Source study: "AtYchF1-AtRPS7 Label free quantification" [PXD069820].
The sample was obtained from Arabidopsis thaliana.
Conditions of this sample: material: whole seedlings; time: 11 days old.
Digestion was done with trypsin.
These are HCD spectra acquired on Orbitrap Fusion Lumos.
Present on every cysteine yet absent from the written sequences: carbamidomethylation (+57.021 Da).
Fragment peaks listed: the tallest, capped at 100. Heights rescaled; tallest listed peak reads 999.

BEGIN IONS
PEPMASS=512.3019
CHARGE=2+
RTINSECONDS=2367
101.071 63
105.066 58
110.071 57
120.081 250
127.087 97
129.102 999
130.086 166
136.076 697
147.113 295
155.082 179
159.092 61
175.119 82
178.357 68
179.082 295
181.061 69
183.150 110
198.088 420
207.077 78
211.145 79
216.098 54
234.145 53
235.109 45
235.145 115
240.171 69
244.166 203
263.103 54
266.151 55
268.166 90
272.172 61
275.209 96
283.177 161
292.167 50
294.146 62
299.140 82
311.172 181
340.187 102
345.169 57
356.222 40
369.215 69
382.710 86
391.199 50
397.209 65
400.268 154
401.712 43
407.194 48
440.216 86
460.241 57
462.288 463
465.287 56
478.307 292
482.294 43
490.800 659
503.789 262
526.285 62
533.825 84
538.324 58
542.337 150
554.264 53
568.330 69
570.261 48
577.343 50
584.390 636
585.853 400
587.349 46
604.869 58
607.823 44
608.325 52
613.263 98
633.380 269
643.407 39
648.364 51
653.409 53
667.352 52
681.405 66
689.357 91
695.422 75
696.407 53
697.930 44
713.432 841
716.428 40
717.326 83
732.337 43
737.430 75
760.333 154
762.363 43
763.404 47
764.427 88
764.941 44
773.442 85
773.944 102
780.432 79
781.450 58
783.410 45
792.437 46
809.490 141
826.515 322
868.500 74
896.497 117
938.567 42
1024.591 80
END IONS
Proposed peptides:
1) [+43.0058]-GPLEALRPK (prob. 80%)
Neutral mass: 1022.589 Da
Explained peaks: 129.102 -> y1-H2O | 130.086 -> y1-NH3 | 147.113 -> y1 | 198.088 -> b2 | 244.166 -> y2 | 283.177 -> a3 | 311.172 -> b3 | 340.187 -> internal PLE | 400.268 -> y3 | 440.216 -> b4 | 462.288 -> y8^2+ | 503.789 -> p-NH3^2+ | 584.390 -> y5 | 695.422 -> y6-H2O | 696.407 -> y6-NH3 | 713.432 -> y6 | 763.404 -> b7-NH3 | 780.432 -> b7 | 809.490 -> y7-NH3 | 826.515 -> y7